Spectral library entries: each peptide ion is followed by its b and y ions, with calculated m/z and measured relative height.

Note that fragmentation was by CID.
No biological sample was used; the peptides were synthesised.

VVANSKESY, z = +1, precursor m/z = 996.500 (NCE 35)
384.224 10 b4
471.256 12 b5
526.251 18 y4
599.351 28 b6
613.283 20 y5
727.326 21 y6
728.394 100 b7
798.363 60 y7
815.426 68 b8
897.431 3 y8

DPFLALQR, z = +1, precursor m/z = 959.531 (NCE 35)
544.277 2 b5
657.361 2 b6
747.451 3 y6
844.504 100 y7

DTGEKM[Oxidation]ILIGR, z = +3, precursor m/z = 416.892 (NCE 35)
173.116 5 y3++
175.119 31 y1
217.082 7 b2
229.658 6 y4++
232.140 24 y2
266.124 1 b5++
274.103 1 b3
286.200 4 y5++
339.642 3 b6++
345.224 100 y3
359.718 6 y6++
396.184 38 b7++
403.146 8 b4
423.765 3 y7++
452.726 46 b8++
458.309 29 y4
488.286 5 y8++
509.268 12 b9++
516.797 66 y9++
531.241 6 b5
537.779 2 b10++
567.321 4 y10++
571.393 7 y5
678.276 9 b6
718.428 2 y6
791.360 18 b7
904.444 3 b8

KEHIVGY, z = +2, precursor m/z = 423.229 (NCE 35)
182.081 47 y1
239.103 94 y2
254.648 1 b4++
258.145 4 b2
304.182 15 b5++
332.692 26 b6++
338.171 24 y3
395.204 23 b3
451.255 7 y4
508.288 47 b4
588.314 11 y5
607.356 100 b5
664.378 23 b6
717.357 4 y6

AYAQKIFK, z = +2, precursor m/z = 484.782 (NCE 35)
147.113 4 y1
235.108 27 b2
294.181 17 y2
306.145 8 b3
367.732 48 y6++
407.265 13 y3
434.203 5 b4
449.263 53 y7++
535.360 12 y4
562.298 4 b5
663.419 21 y5
675.382 18 b6
734.456 100 y6
822.451 16 b7
897.519 1 y7

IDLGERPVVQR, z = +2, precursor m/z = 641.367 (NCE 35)
377.738 4 y6++
527.312 100 y9++
528.266 2 b5
584.825 1 y10++
598.367 6 y5
684.367 2 b6
880.489 1 b8
979.557 2 b9
1107.616 3 b10

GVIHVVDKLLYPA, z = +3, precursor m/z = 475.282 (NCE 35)
157.097 2 b2
187.108 22 y2
303.192 2 b6++
350.171 25 y3
407.240 1 b4
424.753 1 b8++
463.255 1 y4
481.295 4 b9++
506.309 3 b5
537.837 43 b10++
605.377 20 b6
619.369 100 b11++
634.374 21 y11++
667.895 2 b12++
720.404 4 b7
819.461 2 y7